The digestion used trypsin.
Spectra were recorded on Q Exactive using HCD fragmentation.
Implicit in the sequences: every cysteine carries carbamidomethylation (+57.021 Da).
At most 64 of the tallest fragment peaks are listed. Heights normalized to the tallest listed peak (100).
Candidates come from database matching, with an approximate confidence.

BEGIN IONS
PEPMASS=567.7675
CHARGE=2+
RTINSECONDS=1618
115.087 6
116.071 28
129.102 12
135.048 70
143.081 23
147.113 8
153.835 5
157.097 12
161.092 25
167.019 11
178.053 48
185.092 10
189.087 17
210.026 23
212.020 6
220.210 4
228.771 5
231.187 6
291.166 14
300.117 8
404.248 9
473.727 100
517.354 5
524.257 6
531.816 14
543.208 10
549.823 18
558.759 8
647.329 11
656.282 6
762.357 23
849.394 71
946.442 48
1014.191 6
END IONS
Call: STPSDNEIGSK (prob. 0.99)
Modifications: none
Bond coverage: 8 of 10
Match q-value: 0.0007
Order not shown by the fragments: N6-E7, G9-S10
Peak identities: 129.102 = y1-H2O; 147.113 = y1; 157.097 = internal PS-CO; 161.092 = a2; 185.092 = internal PS; 189.087 = b2; 291.166 = y3; 300.117 = internal PSD; 404.248 = y4; 473.727 = y9++; 524.257 = y10++; 543.208 = internal PSDNE; 558.759 = parent-H2O++; 647.329 = y6; 762.357 = y7; 849.394 = y8; 946.442 = y9